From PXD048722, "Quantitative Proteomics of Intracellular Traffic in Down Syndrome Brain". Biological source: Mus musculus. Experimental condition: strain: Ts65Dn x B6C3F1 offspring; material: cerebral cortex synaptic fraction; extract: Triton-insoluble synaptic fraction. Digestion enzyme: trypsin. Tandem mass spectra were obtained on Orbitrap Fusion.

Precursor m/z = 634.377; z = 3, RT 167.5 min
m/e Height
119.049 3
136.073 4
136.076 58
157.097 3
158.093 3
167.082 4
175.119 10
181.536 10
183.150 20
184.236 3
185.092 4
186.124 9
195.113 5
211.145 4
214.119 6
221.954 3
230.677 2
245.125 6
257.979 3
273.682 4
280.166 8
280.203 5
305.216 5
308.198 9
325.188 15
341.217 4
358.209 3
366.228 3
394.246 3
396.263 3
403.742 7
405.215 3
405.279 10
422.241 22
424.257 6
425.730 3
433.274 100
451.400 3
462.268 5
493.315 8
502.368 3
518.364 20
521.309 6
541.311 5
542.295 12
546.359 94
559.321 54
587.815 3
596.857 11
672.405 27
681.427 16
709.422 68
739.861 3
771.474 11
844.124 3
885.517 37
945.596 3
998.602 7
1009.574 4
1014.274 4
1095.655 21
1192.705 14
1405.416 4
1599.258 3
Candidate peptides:
1. [TMTpro]-QIYPPINVLPSLSR | 0.99
Cleavages seen: 11 of 13
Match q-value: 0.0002
Neutral mass: 1900.109 Da
Peak annotations: y1 175.119; y4 462.268; y5 559.321; y5(2+) 280.166; y6 672.405; y7 771.474; y8 885.517; y9 998.602; y10 1095.655; y11 1192.705; y11(2+) 596.857; b1 433.274; b2 546.359; b3 709.422; y1-NH3 158.093; y2-NH3 245.125; y3-NH3 358.209; y5-H2O 541.311; y5-NH3 542.295; a1 405.279; a2 518.364; a3 681.427; int. PS-CO 157.097; int. PS-H2O 167.082; int. PI-CO 183.150; int. PS 185.092; int. NV-CO 186.124; int. PP 195.113; int. PI 211.145; int. NV 214.119; int. PPI 308.198; int. PIN 325.188; int. PPIN 422.241; int. PINV 424.257; int. PPINV 521.309; imm(Y) 136.076; intact tag 305.216